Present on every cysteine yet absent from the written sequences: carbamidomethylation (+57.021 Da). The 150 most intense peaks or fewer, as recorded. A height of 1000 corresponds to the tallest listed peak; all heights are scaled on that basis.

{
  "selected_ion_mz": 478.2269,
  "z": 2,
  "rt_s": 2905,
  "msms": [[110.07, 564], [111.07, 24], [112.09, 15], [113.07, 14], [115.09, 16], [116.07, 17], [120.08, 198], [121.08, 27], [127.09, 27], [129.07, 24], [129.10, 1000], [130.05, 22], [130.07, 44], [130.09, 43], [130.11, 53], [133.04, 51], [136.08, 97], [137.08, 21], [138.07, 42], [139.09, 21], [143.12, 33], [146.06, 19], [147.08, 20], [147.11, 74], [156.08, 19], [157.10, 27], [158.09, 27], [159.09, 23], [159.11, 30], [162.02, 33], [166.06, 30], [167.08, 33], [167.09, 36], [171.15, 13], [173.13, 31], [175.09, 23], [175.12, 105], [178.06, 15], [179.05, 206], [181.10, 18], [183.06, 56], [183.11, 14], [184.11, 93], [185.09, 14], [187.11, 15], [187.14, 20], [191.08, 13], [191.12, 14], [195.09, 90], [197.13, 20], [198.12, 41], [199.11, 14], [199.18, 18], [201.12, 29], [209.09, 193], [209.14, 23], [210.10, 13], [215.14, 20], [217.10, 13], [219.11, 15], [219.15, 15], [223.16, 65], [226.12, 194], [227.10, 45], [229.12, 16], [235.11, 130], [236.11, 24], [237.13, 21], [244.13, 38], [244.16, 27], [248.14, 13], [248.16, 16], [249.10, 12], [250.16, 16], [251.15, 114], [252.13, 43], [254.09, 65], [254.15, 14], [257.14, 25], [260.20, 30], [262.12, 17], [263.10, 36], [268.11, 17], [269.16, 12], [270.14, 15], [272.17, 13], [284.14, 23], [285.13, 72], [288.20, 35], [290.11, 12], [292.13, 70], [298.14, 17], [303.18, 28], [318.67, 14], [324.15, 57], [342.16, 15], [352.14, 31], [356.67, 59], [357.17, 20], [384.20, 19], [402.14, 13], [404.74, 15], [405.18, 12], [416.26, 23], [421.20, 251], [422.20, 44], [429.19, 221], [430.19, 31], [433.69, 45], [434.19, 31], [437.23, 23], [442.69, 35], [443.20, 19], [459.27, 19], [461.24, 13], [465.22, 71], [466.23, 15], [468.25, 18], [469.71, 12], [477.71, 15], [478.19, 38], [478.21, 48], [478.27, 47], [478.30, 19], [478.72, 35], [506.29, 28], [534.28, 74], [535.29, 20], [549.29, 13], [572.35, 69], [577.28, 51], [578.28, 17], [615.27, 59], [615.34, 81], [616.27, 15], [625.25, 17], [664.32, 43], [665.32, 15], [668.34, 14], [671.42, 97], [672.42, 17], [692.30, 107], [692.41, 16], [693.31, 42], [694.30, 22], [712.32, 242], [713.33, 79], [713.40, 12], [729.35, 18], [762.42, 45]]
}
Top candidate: DKPWHIC
Match probability: 0.95
Other possibilities: none found
Formula: C43H62N12O11S
Calculated monoisotopic mass: 954.4382 Da
Intensity explained: 32%
Bond coverage: 5 of 6
Protein: ADP-ribosylation factor-like protein 6 (ARL6, Q0IIM2)
Marked peaks: 179.05 = y1+, 292.13 = y2+, 429.19 = y3+, 615.27 = y4+, 712.32 = y5+, 356.67 = y5++, 244.13 = b2+, 664.32 = b5+, 226.12 = b2-H2O+, 227.10 = b2-NH3+, 469.71 = parent-NH3++, 421.20 = internal-PWH, 437.23 = internal-WHI, 534.28 = internal-PWHI, 549.29 = internal-KPWH, 110.07 = imm. H, 133.04 = imm. C(cam), 159.09 = imm. W, 111.07 = imm. H isotope, 357.17 = y5++ isotope, 422.20 = internal-PWH isotope, 430.19 = y3+ isotope, 535.29 = internal-PWHI isotope, 616.27 = y4+ isotope, 665.32 = b5+ isotope, 713.33 = y5+ isotope

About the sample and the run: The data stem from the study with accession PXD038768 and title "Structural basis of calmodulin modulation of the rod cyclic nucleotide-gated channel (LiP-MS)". The biological source of the sample is Bos taurus. Rod outer segments in LiP buffer, calmodulin titration, 5 min proteinase K or water, boiled, deoxycholate, TCEP/iodoacetamide, trypsin/Lys-C, C18 cleanup; Easy-nLC 1200 C18 120 min gradient, Orbitrap Exploris 480, 41-window DIA; pooled DDA for library. Recorded for this sample: material: rod outer segment membranes. The proteins were cleaved with trypsin. Recorded with HCD fragmentation (instrument: Orbitrap Exploris 480).